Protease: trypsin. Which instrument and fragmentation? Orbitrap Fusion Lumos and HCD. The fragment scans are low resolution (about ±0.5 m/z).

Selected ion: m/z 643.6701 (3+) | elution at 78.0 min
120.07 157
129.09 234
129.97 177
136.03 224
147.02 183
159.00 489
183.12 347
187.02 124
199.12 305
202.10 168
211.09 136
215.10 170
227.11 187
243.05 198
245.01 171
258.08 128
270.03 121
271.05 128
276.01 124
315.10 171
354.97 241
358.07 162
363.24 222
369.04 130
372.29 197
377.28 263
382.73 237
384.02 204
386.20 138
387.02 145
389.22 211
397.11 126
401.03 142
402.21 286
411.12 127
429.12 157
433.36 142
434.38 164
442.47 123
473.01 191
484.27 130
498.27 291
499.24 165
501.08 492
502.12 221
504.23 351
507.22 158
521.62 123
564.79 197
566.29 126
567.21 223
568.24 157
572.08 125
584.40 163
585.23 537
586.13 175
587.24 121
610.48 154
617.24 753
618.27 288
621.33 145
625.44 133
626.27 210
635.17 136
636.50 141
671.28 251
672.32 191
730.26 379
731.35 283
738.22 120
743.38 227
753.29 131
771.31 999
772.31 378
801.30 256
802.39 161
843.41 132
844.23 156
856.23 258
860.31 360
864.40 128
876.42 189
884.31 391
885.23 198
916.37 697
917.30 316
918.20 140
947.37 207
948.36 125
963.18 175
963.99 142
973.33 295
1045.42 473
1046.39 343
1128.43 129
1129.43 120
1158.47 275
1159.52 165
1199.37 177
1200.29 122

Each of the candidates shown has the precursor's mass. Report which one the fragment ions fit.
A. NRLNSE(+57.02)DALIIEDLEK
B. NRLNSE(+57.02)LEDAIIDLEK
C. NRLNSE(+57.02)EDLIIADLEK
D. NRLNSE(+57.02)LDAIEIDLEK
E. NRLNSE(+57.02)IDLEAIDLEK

B, namely NRLNSE(+57.02)LEDAIIDLEK. Matched ions (b and y): 12 for A, 24 for B, 17 for C, 16 for D and 17 for E.

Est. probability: 90%
Fragment ions: 771.31 is b_6, 617.24 is y_5, 916.37 is y_8, 585.23 is b_5, 1045.42 is y_9, 884.31 is b_7, 730.26 is y_6, 772.31 is b_6 isotope, 504.23 is y_4, 1046.39 is y_9 isotope, 917.30 is y_8 isotope, 498.27 is b_4 or b_8-H2O++, 618.27 is y_5 isotope, 1158.47 is y_10, 801.30 is y_7, 136.03 is b_2++, 567.21 is b_5-H2O, 389.22 is y_3, 243.05 is a_2, 885.23 is b_7 isotope, 564.79 is b_9++, 147.02 is y_1, 1199.37 is b_10, 586.13 is b_5 isotope, 1159.52 is y_10 isotope, 802.39 is y_7 isotope, 507.22 is b_8++, 386.20 is b_6++, 753.29 is b_6-H2O, 1128.43 is b_9, 258.08 is y_2-H2O, 271.05 is b_2, 276.01 is y_2, 1200.29 is b_10 isotope